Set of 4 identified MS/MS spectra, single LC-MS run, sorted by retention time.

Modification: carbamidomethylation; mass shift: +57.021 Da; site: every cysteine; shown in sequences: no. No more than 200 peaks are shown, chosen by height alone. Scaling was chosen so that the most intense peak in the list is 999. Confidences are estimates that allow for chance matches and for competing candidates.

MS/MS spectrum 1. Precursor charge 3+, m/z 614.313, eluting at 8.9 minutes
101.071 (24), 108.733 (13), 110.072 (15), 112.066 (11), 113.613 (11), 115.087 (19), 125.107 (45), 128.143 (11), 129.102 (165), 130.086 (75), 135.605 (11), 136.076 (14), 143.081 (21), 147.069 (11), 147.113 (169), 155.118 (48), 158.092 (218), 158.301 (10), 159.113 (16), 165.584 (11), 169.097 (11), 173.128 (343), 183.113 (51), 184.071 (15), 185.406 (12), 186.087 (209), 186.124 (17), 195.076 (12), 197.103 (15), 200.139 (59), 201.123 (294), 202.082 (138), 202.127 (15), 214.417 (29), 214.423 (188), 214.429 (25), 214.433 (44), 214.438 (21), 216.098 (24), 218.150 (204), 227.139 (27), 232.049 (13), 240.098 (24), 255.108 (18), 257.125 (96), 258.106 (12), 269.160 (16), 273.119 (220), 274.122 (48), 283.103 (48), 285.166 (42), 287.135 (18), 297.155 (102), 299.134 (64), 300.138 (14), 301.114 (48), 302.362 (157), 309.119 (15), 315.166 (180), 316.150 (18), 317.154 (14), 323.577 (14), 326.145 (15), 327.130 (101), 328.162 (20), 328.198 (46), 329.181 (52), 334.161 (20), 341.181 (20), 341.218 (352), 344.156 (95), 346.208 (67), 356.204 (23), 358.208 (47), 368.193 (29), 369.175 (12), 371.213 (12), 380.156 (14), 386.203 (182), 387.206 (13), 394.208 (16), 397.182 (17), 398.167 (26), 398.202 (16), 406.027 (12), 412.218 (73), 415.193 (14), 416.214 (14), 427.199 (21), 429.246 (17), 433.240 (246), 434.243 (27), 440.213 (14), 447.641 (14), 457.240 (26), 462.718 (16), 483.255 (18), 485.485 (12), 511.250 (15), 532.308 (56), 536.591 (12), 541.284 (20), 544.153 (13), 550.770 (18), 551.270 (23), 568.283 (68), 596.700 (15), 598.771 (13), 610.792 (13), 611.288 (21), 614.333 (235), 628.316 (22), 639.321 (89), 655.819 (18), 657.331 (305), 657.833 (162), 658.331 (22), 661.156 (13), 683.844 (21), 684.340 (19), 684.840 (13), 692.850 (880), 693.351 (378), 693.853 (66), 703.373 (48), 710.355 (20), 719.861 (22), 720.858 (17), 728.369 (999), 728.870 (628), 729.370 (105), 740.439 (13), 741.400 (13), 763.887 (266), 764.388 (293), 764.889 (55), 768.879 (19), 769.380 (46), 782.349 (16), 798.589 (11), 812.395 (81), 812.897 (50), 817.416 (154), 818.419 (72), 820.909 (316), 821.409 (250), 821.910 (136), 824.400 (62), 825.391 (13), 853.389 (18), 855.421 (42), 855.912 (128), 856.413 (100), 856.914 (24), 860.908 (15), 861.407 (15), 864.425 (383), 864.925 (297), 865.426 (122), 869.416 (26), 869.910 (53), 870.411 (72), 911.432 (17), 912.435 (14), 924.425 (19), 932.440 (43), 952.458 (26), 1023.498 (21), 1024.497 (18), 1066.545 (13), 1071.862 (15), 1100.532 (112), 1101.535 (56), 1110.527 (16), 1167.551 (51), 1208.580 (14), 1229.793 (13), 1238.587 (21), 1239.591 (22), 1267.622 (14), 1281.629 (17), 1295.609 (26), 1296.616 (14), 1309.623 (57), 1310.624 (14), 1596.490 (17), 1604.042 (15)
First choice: LSNAAAGRPADNGNVSQAK, confident, 99%
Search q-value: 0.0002
Labelled peaks: Imm-Q = 101.07 | internal-AA-CO = 115.09 | y(1)-H2O+ = 129.10 | y(1)-NH3+ = 130.09 | internal-AA = 143.08 | y(1)+ = 147.11 | internal-NA-CO = 158.09 | internal-PA = 169.10 | a(2)+ = 173.13 | b(2)-H2O+ = 183.11 | internal-SN-H2O = 184.07 | internal-NA = 186.09 | y(2)-H2O+ = 200.14 | b(2)+ = 201.12 | internal-SN = 202.08 | b(2)+ iso1 = 202.13 | internal-SQ = 216.10 | y(2)+ = 218.15 | internal-SNA-H2O = 255.11 | internal-NAA = 257.13 | internal-SNA = 273.12 | internal-SNA iso1 = 274.12 | internal-AGR = 285.17 | internal-SQA = 287.14 | b(3)-H2O+ = 297.16 | internal-ADN = 301.11 | b(3)+ = 315.17 | internal-NAAA = 328.16 | y(3)-H2O+ = 328.20 | y(3)-NH3+ = 329.18 | internal-SNAA = 344.16 | y(3)+ = 346.21 | internal-AAGR = 356.20 | a(4)+ = 358.21 | b(4)-H2O+ = 368.19 | b(4)-NH3+ = 369.18 | b(4)+ = 386.20 | b(4)+ iso1 = 387.21 | internal-PADN = 398.17 | y(4)-NH3+ = 416.21 | a(5)+ = 429.25 | y(4)+ = 433.24 | y(4)+ iso1 = 434.24 | b(5)-NH3+ = 440.21 | b(5)+ = 457.24 | b(6)-NH3+ = 511.25 | y(5)+ = 532.31 | y(11)++ = 550.77 | y(11)++ iso1 = 551.27 | y(13)++ = 657.33 | y(13)++ iso1 = 657.83 | y(13)++ iso2 = 658.33 | y(14)-H2O++ = 683.84 | y(14)-H2O++ iso1 = 684.34 | y(14)-H2O++ iso2 = 684.84 | y(14)++ = 692.85 | y(14)++ iso1 = 693.35 | y(14)++ iso2 = 693.85 | y(7)+ = 703.37 | y(15)-NH3++ = 719.86 | y(15)++ = 728.37 | y(15)++ iso1 = 728.87 | y(15)++ iso2 = 729.37 | b(8)+ = 741.40 | y(16)++ = 763.89 | y(16)++ iso1 = 764.39 | y(16)++ iso2 = 764.89 | b(17)++ = 812.40 | b(17)++ iso1 = 812.90 | y(8)+ = 817.42 | y(8)+ iso1 = 818.42 | y(17)++ = 820.91 | y(17)++ iso1 = 821.41 | y(17)++ iso2 = 821.91 | y(18)-H2O++ = 855.42 | y(18)-NH3++ = 855.91 | y(18)-NH3++ iso1 = 856.41 | y(18)-NH3++ iso2 = 856.91 | y(18)++ = 864.43 | y(18)++ iso1 = 864.93 | y(18)++ iso2 = 865.43 | y(9)+ = 932.44 | y(11)+ = 1100.53 | y(11)+ iso1 = 1101.54 | a(14)+ = 1281.63 | b(14)+ = 1309.62 | b(14)+ iso1 = 1310.62

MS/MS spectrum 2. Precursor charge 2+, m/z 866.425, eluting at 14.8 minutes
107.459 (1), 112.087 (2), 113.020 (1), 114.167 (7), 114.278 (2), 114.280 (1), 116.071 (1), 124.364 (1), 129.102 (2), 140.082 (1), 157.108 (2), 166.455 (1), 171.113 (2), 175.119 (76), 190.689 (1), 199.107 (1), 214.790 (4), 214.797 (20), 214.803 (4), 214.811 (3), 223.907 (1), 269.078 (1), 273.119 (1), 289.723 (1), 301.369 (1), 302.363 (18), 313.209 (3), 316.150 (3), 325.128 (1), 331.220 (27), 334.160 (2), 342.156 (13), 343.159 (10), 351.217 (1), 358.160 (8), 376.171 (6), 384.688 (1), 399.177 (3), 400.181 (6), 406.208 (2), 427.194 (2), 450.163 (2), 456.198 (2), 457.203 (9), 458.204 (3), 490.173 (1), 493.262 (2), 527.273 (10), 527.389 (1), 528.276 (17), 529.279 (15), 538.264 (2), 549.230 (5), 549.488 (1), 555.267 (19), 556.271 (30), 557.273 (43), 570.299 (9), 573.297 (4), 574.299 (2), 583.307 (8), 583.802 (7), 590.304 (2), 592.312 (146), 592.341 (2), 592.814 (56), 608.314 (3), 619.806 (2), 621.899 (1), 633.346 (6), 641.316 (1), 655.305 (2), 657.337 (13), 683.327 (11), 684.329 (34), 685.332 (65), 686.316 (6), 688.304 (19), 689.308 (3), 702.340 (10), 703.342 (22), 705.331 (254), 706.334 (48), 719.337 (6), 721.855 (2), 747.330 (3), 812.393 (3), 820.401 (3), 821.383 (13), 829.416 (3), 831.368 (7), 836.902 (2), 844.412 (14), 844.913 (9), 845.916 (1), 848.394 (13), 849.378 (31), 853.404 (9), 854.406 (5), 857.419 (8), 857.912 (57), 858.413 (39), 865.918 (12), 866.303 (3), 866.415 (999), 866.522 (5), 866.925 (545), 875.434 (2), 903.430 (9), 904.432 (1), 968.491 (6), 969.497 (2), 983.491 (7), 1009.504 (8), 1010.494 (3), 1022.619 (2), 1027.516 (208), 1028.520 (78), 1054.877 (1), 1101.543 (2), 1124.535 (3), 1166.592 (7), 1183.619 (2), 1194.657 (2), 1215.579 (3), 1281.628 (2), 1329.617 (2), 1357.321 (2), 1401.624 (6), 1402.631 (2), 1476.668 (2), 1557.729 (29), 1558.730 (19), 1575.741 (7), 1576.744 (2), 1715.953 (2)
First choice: RVGGGYDPTPTNNIDR, fairly confident, 90%
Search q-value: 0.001
Labelled peaks: Imm-R-NH3 = 112.09 | y(1)-H2O+ = 157.11 | internal-PT-CO = 171.11 | y(1)+ = 175.12 | internal-PT = 199.11 | y(2)-NH3+ = 273.12 | internal-NID = 343.16 | internal-PTNN = 427.19 | internal-NNID = 457.20 | internal-NNID iso1 = 458.20 | b(6)+ = 590.30 | internal-PTNNID = 655.31 | b(7)-NH3+ = 688.30 | b(7)-NH3+ iso1 = 689.31 | b(7)+ = 705.33 | b(7)+ iso1 = 706.33 | b(14)++ = 721.86 | y(7)-NH3+ = 812.39 | y(7)+ = 829.42 | precursor-H2O++ = 857.42 | precursor-NH3++ = 857.91 | precursor-NH3++ iso1 = 858.41 | a(9)+ = 875.43 | b(9)+ = 903.43 | b(9)+ iso1 = 904.43 | y(9)-H2O+ = 1009.50 | y(9)-NH3+ = 1010.49 | y(9)+ = 1027.52 | y(9)+ iso1 = 1028.52 | y(10)-H2O+ = 1124.54 | b(12)+ = 1215.58 | b(13)+ = 1329.62 | y(14)+ = 1476.67 | b(15)+ = 1557.73 | b(15)+ iso1 = 1558.73 | y(15)+ = 1575.74 | y(15)+ iso1 = 1576.74

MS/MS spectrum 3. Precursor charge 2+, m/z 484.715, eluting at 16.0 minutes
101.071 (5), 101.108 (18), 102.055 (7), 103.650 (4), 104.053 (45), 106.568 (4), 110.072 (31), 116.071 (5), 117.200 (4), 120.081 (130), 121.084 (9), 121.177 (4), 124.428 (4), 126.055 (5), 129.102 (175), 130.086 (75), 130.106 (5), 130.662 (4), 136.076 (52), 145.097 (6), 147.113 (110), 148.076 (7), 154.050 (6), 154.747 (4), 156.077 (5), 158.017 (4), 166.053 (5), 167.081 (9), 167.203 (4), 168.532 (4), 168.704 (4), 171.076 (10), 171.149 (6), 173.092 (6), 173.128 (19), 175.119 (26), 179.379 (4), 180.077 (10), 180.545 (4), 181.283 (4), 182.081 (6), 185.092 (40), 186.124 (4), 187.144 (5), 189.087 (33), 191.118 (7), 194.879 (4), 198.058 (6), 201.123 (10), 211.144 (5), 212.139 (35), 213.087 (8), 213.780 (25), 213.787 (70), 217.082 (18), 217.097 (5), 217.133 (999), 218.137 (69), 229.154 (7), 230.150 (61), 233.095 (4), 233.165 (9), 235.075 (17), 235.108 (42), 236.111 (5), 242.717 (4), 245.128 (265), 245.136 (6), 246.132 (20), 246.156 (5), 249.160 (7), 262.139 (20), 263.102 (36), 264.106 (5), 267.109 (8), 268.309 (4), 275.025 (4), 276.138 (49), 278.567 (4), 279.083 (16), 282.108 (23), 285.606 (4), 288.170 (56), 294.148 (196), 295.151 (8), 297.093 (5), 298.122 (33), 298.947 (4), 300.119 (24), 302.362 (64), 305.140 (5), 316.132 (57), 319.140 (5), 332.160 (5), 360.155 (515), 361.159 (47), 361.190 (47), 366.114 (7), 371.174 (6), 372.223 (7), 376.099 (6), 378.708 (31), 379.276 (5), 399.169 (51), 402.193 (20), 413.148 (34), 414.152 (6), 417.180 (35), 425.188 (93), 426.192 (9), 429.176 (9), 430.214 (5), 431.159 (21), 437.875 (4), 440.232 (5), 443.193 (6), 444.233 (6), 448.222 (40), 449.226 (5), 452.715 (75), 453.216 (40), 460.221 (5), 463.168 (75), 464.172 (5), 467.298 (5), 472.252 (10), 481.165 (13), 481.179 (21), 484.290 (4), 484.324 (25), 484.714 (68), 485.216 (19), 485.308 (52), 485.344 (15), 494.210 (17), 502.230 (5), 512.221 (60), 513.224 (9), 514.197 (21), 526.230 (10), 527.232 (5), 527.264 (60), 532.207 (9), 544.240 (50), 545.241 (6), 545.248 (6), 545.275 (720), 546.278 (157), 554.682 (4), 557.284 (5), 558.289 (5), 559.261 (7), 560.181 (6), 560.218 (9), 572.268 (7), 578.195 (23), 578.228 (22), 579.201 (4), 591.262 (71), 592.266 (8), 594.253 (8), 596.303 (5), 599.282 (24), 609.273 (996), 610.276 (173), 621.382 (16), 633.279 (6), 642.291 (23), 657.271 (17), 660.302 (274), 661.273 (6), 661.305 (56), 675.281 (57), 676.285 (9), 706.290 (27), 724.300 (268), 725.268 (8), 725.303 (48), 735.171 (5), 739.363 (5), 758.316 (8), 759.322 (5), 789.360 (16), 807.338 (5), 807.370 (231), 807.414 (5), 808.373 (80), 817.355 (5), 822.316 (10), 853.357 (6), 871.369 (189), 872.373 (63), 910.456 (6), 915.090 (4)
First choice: PFDPSMM(ox)K, confident, 99%
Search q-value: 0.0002
Labelled peaks: Imm-K = 101.11 | Imm-M = 104.05 | Imm-F = 120.08 | Imm-F iso1 = 121.08 | y(1)-H2O+ = 129.10 | y(1)-NH3+ = 130.09 | y(1)-H2O+ iso1 = 130.11 | y(1)+ = 147.11 | internal-PS-H2O = 167.08 | internal-PS = 185.09 | internal-DP = 213.09 | a(2)+ = 217.13 | a(2)+ iso1 = 218.14 | y(2)-CH4SO+ = 230.15 | internal-FD-CO = 235.11 | internal-FD-CO iso1 = 236.11 | b(2)+ = 245.13 | b(2)+ iso1 = 246.13 | internal-FD = 263.10 | internal-FD iso1 = 264.11 | y(2)-H2O+ = 276.14 | internal-MM(ox) = 279.08 | internal-DPS-H2O = 282.11 | y(2)+ = 294.15 | y(2)+ iso1 = 295.15 | internal-PSM-H2O = 298.12 | internal-DPS = 300.12 | y(5)++ = 305.14 | internal-PSM = 316.13 | a(3)+ = 332.16 | b(3)+ = 360.16 | b(3)+ iso1 = 361.16 | y(3)-CH4SO+ = 361.19 | internal-SMM(ox) = 366.11 | y(3)+ = 425.19 | y(3)+ iso1 = 426.19 | internal-DPSM = 431.16 | y(4)-CH4SO+ = 448.22 | y(4)-CH4SO+ iso1 = 449.23 | precursor-CH4SO++ = 452.72 | precursor-CH4SO++ iso1 = 453.22 | internal-PSMM(ox) = 463.17 | internal-PSMM(ox) iso1 = 464.17 | precursor++ = 484.71 | precursor++ iso1 = 485.22 | y(4)-H2O+ = 494.21 | y(4)+ = 512.22 | y(4)+ iso1 = 513.22 | b(5)-H2O+ = 526.23 | b(5)-H2O+ iso1 = 527.23 | b(5)+ = 544.24 | b(5)+ iso1 = 545.24 | b(5)+ iso1 = 545.25 | y(5)-CH4SO+ = 545.28 | y(5)-CH4SO+ iso1 = 546.28 | y(5)-H2O+ = 591.26 | y(5)-H2O+ iso1 = 592.27 | y(5)+ = 609.27 | y(5)+ iso1 = 610.28 | b(6)-H2O+ = 657.27 | y(6)-CH4SO+ = 660.30 | y(6)-CH4SO+ iso1 = 661.31 | b(6)+ = 675.28 | b(6)+ iso1 = 676.29 | y(6)-H2O+ = 706.29 | y(6)+ = 724.30 | y(6)+ iso1 = 725.30 | b(7)-CH4SO+ = 758.32 | b(7)-CH4SO+ iso1 = 759.32 | y(7)-CH4SO+ = 807.37 | y(7)-CH4SO+ iso1 = 808.37 | b(7)+ = 822.32 | y(7)-H2O+ = 853.36 | y(7)+ = 871.37 | y(7)+ iso1 = 872.37

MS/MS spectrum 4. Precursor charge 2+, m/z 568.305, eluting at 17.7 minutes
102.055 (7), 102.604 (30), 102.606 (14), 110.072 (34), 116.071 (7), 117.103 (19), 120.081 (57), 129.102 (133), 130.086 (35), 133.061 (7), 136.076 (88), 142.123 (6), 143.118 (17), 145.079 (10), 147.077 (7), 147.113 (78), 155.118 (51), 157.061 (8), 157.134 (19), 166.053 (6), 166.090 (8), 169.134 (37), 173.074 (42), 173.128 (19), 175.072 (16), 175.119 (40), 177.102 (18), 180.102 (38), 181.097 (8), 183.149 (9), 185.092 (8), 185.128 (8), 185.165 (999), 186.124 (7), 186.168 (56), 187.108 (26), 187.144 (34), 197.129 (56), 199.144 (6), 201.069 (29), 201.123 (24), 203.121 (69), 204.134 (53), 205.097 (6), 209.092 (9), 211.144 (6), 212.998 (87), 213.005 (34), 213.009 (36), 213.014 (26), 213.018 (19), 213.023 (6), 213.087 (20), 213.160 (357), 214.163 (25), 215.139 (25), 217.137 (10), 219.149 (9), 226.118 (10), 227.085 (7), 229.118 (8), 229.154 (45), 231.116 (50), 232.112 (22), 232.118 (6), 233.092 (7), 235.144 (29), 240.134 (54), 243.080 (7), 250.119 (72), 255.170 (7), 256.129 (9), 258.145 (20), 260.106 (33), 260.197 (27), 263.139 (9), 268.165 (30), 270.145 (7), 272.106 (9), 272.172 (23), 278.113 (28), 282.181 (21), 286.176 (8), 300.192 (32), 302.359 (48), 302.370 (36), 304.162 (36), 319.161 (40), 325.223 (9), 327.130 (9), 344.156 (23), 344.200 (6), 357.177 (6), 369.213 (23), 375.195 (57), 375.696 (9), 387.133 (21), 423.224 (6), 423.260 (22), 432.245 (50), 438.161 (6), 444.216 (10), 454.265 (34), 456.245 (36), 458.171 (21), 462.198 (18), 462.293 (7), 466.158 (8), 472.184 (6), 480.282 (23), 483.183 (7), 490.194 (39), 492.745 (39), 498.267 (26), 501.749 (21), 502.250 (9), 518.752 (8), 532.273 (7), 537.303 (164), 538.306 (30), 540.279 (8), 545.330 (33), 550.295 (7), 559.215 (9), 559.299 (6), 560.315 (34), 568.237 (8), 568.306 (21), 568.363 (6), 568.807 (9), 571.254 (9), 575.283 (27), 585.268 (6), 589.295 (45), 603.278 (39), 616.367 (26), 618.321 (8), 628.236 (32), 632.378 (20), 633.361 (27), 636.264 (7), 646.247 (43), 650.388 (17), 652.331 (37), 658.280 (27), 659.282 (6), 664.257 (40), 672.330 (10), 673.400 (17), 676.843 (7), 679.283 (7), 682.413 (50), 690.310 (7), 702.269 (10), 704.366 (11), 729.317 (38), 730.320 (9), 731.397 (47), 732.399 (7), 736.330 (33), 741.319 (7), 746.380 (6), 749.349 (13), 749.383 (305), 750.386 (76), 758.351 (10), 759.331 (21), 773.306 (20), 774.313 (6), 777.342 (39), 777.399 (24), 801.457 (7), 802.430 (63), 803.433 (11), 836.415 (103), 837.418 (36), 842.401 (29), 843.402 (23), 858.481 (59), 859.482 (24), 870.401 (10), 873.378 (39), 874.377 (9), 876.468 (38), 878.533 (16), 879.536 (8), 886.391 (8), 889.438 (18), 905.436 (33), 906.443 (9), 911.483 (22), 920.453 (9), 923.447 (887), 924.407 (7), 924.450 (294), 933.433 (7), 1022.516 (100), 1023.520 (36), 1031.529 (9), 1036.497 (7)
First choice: IVSSPDGGYIK, confident, 99%
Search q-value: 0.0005
Labelled peaks: y(1)-H2O+ = 129.10 | y(1)-NH3+ = 130.09 | Imm-Y = 136.08 | internal-SS-CO = 147.08 | y(1)+ = 147.11 | internal-SS-H2O = 157.06 | internal-SS = 175.07 | internal-SP = 185.09 | a(2)+ = 185.17 | a(2)+ iso1 = 186.17 | internal-VS = 187.11 | internal-PD = 213.09 | b(2)+ = 213.16 | b(2)+ iso1 = 214.16 | y(2)+ = 260.20 | internal-GGY = 278.11 | b(3)-H2O+ = 282.18 | b(3)+ = 300.19 | internal-PDGG = 327.13 | b(4)-H2O+ = 369.21 | y(7)++ = 375.20 | y(7)++ iso1 = 375.70 | y(3)+ = 423.26 | y(4)+ = 480.28 | internal-PDGGY = 490.19 | y(5)+ = 537.30 | y(5)+ iso1 = 538.31 | precursor-H2O++ = 559.30 | precursor++ = 568.31 | precursor++ iso1 = 568.81 | internal-PDGGYI = 603.28 | y(6)+ = 652.33 | y(7)+ = 749.38 | y(7)+ iso1 = 750.39 | y(8)+ = 836.42 | y(8)+ iso1 = 837.42 | y(9)-H2O+ = 905.44 | y(9)-H2O+ iso1 = 906.44 | y(9)+ = 923.45 | y(9)+ iso1 = 924.45 | y(10)+ = 1022.52 | y(10)+ iso1 = 1023.52

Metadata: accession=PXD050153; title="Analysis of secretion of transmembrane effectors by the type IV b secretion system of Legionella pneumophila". The biological source of the sample is Legionella pneumophila. The digesting enzyme was trypsin. Note that the data were acquired on Q Exactive with HCD fragmentation.